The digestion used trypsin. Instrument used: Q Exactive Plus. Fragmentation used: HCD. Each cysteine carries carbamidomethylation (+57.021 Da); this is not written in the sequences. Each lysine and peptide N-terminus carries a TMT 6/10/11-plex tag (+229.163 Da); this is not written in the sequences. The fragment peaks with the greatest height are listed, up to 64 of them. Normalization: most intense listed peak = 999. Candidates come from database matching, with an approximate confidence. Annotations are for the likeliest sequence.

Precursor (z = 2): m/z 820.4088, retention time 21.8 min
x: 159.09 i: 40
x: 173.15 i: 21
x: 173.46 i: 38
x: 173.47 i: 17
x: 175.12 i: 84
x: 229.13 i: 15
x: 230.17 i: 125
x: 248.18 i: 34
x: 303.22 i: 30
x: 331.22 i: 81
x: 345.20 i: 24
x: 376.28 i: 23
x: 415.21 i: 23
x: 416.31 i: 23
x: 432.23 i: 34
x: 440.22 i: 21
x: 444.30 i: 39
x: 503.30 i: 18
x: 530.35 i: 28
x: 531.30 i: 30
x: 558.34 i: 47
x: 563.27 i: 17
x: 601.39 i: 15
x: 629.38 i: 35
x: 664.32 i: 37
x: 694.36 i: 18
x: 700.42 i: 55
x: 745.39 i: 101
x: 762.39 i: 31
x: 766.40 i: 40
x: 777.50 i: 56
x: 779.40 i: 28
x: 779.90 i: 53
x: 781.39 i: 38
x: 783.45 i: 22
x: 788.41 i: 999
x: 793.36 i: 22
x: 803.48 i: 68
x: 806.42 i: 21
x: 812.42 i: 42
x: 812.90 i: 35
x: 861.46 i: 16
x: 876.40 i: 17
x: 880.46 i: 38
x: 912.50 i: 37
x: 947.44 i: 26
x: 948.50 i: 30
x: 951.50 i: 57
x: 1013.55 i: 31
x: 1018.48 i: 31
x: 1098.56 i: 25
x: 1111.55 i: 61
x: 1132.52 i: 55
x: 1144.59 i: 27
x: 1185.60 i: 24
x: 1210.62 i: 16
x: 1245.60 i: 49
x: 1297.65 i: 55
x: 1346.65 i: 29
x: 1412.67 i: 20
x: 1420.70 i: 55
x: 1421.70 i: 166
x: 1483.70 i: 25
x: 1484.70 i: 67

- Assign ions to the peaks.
  y1 at 175.12, y4 at 563.27, y5 at 664.32, y6 at 793.36, b1 at 331.22, b2 at 444.30, b3 at 558.34, b4 at 629.38, b5 at 700.42, y2-17 at 229.13, y3-17 at 415.21, y7-64 at 876.40, y8-64 at 947.44, y9-64 at 1018.48, y10-64 at 1132.52, y11-64 at 1245.60, b6-64 at 783.45, b7-64 at 912.50, b8-64 at 1013.55, b9-64 at 1144.59, a1 at 303.22, a2 at 416.31, a3 at 530.35, a4 at 601.39, parent-64^2 at 788.41, imm W at 159.09, cleaved tag at 230.17

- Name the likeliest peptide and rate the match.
  TINAAM(ox)ETMWAR (firm, 99%)

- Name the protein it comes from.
  Indoleamine 2,3-dioxygenase-like protein (CTHT_0051700, G0SDG5, Chaetomium thermophilum), residues 248 to 259.

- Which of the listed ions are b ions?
  b1, b2, b3, b4 and b5.